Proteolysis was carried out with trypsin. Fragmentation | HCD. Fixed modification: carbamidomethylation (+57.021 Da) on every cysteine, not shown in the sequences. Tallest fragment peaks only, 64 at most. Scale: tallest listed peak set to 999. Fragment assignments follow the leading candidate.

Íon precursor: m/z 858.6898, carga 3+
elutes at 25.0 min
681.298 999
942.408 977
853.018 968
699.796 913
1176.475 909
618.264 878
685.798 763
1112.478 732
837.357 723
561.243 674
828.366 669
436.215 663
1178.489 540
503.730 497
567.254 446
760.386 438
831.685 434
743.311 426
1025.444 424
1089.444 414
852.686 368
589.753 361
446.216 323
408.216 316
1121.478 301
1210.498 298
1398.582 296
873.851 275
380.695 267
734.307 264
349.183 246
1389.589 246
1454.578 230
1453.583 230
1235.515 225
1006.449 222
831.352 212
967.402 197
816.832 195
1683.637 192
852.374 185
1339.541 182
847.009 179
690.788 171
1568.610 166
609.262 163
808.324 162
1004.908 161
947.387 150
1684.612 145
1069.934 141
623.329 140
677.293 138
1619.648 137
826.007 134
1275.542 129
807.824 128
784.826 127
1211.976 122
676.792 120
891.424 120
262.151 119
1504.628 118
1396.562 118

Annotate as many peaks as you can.
262.151: y(2) | 349.183: y(3) | 380.695: b(8)^2 | 436.215: y(4) | 446.216: b(9)^2 | 503.730: b(10)^2 | 561.243: b(11)^2 | 567.254: y(5) | 589.753: b(12)^2 | 609.262: b(13)-18^2 | 618.264: b(13)^2 | 623.329: b(7) | 681.298: y(6) | 690.788: b(14)-18^2 | 699.796: b(14)^2 | 734.307: b(15)-18^2 | 743.311: b(15)^2 | 760.386: b(8) | 807.824: b(16)-18^2 | 808.324: b(16)-18^2 isotope | 816.832: b(16)^2 | 828.366: y(7) | 837.357: precursor-64^3 | 852.686: precursor-18^3 | 853.018: precursor-17^3 | 873.851: b(17)^2 | 891.424: b(9) | 942.408: y(8) | 947.387: b(18)^2 | 1006.449: b(10) | 1025.444: y(9)-64 | 1069.934: b(20)^2 | 1089.444: y(9) | 1112.478: y(10)-64 | 1121.478: b(11) | 1176.475: y(10) | 1178.489: y(22)-64^2 | 1210.498: y(22)^2 | 1235.515: b(13) | 1275.542: y(11)-64 | 1339.541: y(11) | 1389.589: y(13)-64 | 1396.562: y(12) | 1398.582: b(14) | 1453.583: y(13) | 1454.578: y(13) isotope | 1568.610: y(14) | 1619.648: y(15)-64 | 1683.637: y(15)

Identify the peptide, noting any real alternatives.
  GPPSR(me)GGHMDDGGYSM(ox)NFNMSSSR 99%